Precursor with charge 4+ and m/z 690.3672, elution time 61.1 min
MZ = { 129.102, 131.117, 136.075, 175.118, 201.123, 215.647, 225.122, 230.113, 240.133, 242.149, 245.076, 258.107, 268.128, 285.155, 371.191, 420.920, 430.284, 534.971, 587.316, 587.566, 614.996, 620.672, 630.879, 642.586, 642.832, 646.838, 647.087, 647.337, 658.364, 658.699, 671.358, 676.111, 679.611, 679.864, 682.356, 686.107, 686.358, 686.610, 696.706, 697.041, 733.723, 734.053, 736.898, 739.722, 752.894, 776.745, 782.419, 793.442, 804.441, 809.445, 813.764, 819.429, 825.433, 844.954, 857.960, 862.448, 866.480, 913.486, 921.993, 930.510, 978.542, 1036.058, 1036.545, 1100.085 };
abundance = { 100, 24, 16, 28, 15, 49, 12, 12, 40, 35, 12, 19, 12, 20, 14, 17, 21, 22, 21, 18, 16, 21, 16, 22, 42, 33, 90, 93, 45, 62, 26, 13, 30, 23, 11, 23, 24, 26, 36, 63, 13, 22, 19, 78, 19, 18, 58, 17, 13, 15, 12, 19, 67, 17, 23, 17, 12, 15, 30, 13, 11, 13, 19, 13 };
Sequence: (+43.01)-LQEKEDLQELNDRLAVYIDRVR
Conf.: 0.98
Mods: carbamylation on the N-terminus | Theoretical neutral mass: 2757.4410 Da | Backbone bonds with an ion: 11 of 21 | From protein: Prelamin-A/C (LMNA, P02545) | Location: 29-50 | Protein's organism: Homo sapiens | Order not shown by the fragments: L1-Q2, L10-D12, R13-D19, R20-V21
Peak annotations: a1+ 129.102 | Y immonium 136.075 | y1+ 175.118 | y3++ 215.647 | internal QE-CO 230.113 | internal LQ 242.149 | internal ED 245.076 | internal QE 258.107 | b2-NH3+ 268.128 | b2+ 285.155 | internal LQE 371.191 | y10+++ 420.920 | y3+ 430.284 | y13+++ 534.971 | y15+++ 620.672 | y10++ 630.879 | y16+++ 658.364 | y16+++ 13C 658.699 | precursor-NH3++++ 686.107 | precursor-NH3++++ 13C 686.358 | precursor-NH3++++ 13C2 686.610 | y17+++ 696.706 | y17+++ 13C 697.041 | y12-NH3++ 736.898 | y18+++ 739.722 | y19+++ 782.419 | y13-NH3++ 793.442 | y20+++ 825.433 | y14-NH3++ 857.960 | y14++ 866.480 | y15-NH3++ 921.993 | y15++ 930.510

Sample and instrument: Sampled organism(s): Homo sapiens. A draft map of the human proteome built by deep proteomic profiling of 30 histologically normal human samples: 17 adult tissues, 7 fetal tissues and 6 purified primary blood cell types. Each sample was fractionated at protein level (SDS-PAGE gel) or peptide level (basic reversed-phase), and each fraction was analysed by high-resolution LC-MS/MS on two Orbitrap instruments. Sample details: clinical group: histologically normal; time: fetal; material: heart; extract: basic reversed-phase peptide fractionation; method: basic reversed-phase fractionation, LTQ Orbitrap Elite; fraction: 08. The digest was prepared with trypsin. The peptide ions were fragmented by HCD.